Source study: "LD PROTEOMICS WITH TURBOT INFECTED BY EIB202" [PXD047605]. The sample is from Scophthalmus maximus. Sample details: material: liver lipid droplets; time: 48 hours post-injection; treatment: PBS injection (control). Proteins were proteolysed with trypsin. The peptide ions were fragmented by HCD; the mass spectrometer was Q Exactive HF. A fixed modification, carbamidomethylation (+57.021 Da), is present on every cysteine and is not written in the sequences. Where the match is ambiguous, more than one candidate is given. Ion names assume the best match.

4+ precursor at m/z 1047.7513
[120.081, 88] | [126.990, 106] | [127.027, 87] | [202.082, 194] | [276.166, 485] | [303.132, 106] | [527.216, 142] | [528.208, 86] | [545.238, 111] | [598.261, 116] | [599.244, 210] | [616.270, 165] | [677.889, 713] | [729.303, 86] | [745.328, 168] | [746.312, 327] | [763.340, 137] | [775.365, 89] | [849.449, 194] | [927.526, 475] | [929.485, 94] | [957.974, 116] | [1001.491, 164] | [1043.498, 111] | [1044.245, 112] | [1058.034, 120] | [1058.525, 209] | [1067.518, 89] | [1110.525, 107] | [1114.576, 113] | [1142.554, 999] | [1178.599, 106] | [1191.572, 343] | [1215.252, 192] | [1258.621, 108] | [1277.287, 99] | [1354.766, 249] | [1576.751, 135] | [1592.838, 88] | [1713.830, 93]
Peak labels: 276.17 (y2); 927.53 (y9); 1354.77 (y13); 677.89 (y13++); 849.45 (y16++); 957.97 (y18++); 1001.49 (y19++); 1058.03 (y20++); 1114.58 (y21++); 1178.60 (y22++); 1067.52 (y28+++); 1142.55 (y30+++); 1191.57 (y31+++); 1215.25 (y32+++); 202.08 (b2); 303.13 (b3); 616.27 (b7); 763.34 (b8); 527.22 (b6-H2O); 528.21 (b6-NH3); 598.26 (b7-H2O); 599.24 (b7-NH3); 745.33 (b8-H2O); 746.31 (b8-NH3); 1043.50 (precursor-NH3++++); 120.08 (imm. F)
Sequence: SNTGGQAFPQCVFDHWQILSGCPMDPTTKPAVVVADTR 0.90
Modifications: only the fixed ones; Molecular formula: C182H279N51O57S3; Monoisotopic mass: 4186.9663 Da; Precursor mass error: +2.3 ppm; Share of listed intensity explained: 80%; Backbone bonds with an ion: 15 of 37; Order taken from the database: S1-N2, G4-Q6, P9-Q10, C11-W16, G21-C22, P23-D25, P26-K29, P30-D36, T37-R38